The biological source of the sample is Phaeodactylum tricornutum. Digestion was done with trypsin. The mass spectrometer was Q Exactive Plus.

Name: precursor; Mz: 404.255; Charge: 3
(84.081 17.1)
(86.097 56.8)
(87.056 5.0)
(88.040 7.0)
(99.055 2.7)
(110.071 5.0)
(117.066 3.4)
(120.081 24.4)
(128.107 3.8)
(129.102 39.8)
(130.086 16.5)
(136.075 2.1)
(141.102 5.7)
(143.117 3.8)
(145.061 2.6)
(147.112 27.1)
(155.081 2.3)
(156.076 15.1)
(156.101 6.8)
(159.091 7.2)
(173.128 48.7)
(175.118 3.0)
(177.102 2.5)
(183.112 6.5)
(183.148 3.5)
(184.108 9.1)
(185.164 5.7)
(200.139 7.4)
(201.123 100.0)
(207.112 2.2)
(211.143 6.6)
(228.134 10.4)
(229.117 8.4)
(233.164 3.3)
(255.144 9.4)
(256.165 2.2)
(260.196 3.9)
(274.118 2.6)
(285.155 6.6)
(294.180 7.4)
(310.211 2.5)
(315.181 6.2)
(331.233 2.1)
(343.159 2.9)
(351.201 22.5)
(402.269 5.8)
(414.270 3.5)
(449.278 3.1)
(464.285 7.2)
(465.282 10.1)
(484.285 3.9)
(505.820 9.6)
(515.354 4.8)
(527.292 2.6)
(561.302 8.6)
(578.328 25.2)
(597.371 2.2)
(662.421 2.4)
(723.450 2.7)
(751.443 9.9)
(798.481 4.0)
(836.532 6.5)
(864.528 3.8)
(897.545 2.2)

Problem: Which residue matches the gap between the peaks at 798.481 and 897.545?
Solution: The separation is 99.064, consistent with valine (V) at residue mass 99.068.

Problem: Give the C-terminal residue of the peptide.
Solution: K, lysine.

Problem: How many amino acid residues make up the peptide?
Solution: Peptide length = 11 residues.

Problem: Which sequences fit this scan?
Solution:
- SILVDRIPGIK: firm

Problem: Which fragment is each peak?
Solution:
84.081	immonium K-NH3
86.097	immonium L/I
88.040	immonium D
129.102	y1-H2O
130.086	y1-NH3
147.112	y1
155.081	int PG
173.128	a2
183.112	b2-H2O
183.148	int IP-CO
201.123	b2
211.143	int IP
260.196	y2
414.270	y4
449.278	y8++
484.285	int LVDR
505.820	y9++
798.481	y7
897.545	y8
Likely co-fragmented peptide: DINIGFK [z=2] - b2 229.117, y2 294.180, b3 343.159, y3 351.201, y4 464.285, y5 578.328